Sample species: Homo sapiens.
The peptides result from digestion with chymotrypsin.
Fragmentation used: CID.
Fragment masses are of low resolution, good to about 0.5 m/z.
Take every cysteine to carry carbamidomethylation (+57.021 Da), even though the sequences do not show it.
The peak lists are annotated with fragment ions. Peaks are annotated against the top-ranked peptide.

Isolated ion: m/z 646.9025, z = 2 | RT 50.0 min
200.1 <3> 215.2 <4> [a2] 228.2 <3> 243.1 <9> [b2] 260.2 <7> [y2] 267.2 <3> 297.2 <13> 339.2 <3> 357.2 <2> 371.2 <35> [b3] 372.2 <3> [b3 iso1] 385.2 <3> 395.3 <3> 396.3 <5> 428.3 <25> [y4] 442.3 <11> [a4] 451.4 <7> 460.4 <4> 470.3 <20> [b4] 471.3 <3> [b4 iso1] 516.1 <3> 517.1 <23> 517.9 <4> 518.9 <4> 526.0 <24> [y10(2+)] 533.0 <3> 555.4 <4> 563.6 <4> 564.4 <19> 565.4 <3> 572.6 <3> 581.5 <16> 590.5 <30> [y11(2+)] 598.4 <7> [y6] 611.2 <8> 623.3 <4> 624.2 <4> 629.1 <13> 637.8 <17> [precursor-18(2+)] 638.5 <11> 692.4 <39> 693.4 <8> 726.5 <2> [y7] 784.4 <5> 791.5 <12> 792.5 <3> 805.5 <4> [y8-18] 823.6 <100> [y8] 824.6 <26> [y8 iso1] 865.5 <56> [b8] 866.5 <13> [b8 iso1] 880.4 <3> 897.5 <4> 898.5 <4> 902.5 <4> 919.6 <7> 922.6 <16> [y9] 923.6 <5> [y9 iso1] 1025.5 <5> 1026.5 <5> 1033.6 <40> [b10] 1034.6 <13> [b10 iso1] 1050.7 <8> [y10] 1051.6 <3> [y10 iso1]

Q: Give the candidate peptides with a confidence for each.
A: LEQVPKGLPAKL
Probability correct: 99%
Competing matches: none found

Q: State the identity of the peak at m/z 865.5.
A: It is b8 at m/z 865.5: the first 8 residues (LEQVPKGL), charge 1+.

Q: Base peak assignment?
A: That's y8 at m/z 823.6, in other words the last 8 residues (PKGLPAKL), charge 1+.